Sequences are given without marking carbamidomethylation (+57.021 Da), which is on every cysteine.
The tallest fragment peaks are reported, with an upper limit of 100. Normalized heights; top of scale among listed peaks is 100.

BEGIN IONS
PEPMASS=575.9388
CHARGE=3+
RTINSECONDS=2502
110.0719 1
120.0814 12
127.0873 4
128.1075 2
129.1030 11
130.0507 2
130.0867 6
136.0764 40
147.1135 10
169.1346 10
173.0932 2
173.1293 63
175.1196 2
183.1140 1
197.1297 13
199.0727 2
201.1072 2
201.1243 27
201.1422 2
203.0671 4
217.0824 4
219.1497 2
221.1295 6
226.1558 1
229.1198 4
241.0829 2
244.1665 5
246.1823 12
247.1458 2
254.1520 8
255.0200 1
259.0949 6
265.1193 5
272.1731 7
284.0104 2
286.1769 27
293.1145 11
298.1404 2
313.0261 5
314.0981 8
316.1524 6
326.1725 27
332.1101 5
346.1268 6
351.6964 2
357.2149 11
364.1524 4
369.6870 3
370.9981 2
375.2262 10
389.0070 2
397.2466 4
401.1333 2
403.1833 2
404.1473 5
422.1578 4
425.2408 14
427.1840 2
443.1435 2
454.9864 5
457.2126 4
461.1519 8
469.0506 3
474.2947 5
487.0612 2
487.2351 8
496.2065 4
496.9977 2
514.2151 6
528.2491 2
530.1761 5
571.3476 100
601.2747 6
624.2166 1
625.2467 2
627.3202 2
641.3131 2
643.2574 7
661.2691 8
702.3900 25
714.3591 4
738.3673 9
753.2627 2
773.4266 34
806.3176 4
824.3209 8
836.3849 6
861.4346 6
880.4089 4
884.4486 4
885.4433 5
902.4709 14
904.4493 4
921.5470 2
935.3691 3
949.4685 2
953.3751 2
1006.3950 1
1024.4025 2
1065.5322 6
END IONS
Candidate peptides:
* SIDSEEYEAMPVEVK 99%
Modifications: none
Formula: C74H116N16O29S
Protein match: Acylglycerol kinase, mitochondrial (AGK, Q53H12)
Species: Homo sapiens
Stretches of unproven order: S1-I2
Explained peaks: y_5 = 571.3476, a_2 = 173.1293, immonium Y = 136.0764, y_7 = 773.4266, internal PVE = 326.1725, b_2 = 201.1243, y_5(2+) = 286.1769, y_6 = 702.3900, internal PVEV = 425.2408, y_8 = 902.4709, internal PV = 197.1297, y_2 = 246.1823, internal EY = 293.1145, y_1-H2O = 129.1030, y_3-H2O = 357.2149, y_3 = 375.2262, internal PV-CO = 169.1346, y_1 = 147.1135, internal DSE-H2O = 314.0981, internal DSEE = 461.1519, b_6 = 661.2691, b_6-H2O = 643.2574, internal EE = 259.0949, y_9 = 1065.5322, b_5-H2O = 514.2151, internal SEE = 346.1268, y_1-NH3 = 130.0867, b_3 = 316.1524, y_4 = 474.2947, internal DSE = 332.1101, internal EEY-H2O = 404.1473, y_8-NH3 = 885.4433, internal EY-CO = 265.1193, internal SE = 217.0824, b_7-H2O = 806.3176, internal MPVE = 457.2126, y_8-H2O = 884.4486, internal ID = 229.1198, internal YEA = 364.1524, internal DS = 203.0671, internal EEY = 422.1578, b_8-H2O = 935.3691, internal EE-H2O = 241.0829, y_6(2+) = 351.6964, internal SE-H2O = 199.0727, b_8 = 953.3751, b_4 = 403.1833, b_3-H2O = 298.1404, b_2-H2O = 183.1140, b_9-H2O = 1006.3950

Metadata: The sample comes from Homo sapiens. MS/MS fragmentation: HCD.